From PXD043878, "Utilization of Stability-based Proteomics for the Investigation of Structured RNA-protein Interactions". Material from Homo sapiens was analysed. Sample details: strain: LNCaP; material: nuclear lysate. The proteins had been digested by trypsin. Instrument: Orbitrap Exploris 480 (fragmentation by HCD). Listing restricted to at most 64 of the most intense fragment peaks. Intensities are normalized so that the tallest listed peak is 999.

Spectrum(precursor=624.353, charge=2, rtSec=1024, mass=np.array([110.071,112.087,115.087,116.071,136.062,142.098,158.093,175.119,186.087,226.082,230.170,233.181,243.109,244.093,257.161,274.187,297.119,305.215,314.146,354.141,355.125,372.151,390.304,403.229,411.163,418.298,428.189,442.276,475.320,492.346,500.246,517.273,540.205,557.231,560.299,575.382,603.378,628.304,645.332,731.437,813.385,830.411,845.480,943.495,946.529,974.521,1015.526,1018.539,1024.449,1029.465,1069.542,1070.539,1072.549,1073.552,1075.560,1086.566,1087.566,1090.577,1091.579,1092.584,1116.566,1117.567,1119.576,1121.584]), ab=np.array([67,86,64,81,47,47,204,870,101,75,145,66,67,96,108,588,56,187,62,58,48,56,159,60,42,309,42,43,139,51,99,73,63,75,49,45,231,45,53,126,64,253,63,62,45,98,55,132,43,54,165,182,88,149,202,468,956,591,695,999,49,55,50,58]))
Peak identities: 112.087 -> R-NH3 immonium | 158.093 -> y1-NH3 | 175.119 -> y1 | 257.161 -> y2-NH3 | 274.187 -> y2 | 305.215 -> whole tag | 314.146 -> internal GQQ | 354.141 -> internal QNE-H2O | 372.151 -> internal QNE | 390.304 -> a1 | 403.229 -> y3 | 418.298 -> b1 | 428.189 -> internal GQQN | 475.320 -> b2 | 500.246 -> y4-NH3 | 517.273 -> y4 | 575.382 -> a3 | 603.378 -> b3 | 628.304 -> y5-NH3 | 645.332 -> y5 | 731.437 -> b4 | 813.385 -> y7-NH3 | 830.411 -> y7 | 845.480 -> b5 | 946.529 -> a6 | 974.521 -> b6
Proposed peptides:
1. [TMTpro]-IGQQNEVR	high, 99%
Modified residues: a TMTpro tag on the N-terminus | Monoisotopic mass: 1246.6954 Da | Intensity explained: 39% | Backbone bonds with an ion: 7 of 7 | Observed mass: 1246.691 Da | Order taken from the database: none